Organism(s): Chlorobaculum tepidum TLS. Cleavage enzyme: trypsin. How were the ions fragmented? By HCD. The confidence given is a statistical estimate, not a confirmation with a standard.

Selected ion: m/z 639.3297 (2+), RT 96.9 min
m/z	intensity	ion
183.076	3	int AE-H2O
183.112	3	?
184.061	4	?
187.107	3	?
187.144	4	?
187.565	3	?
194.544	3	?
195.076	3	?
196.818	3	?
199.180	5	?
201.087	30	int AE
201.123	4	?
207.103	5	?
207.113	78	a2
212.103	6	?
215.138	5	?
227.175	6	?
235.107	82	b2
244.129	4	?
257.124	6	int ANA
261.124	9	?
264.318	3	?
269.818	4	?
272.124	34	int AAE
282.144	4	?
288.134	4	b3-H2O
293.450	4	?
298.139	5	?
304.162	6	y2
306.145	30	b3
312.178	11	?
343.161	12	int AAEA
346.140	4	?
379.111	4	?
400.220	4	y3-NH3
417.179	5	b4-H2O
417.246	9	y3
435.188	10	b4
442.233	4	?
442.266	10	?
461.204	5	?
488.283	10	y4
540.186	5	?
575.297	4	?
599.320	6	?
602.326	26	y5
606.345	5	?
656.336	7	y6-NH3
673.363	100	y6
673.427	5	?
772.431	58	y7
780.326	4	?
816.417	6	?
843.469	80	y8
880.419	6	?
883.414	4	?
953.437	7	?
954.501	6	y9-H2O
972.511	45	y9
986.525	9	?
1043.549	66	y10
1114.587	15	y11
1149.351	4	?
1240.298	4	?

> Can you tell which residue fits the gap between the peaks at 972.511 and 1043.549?
Observed difference: 71.038. Matching residue: alanine (A). Residue mass: 71.037.

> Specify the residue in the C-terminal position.
Arginine, R.

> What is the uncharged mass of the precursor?
Subtract 1.00728 from the m/z and multiply the result by 2: 1276.645 Da.

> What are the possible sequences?
YAAEAVANALER, confident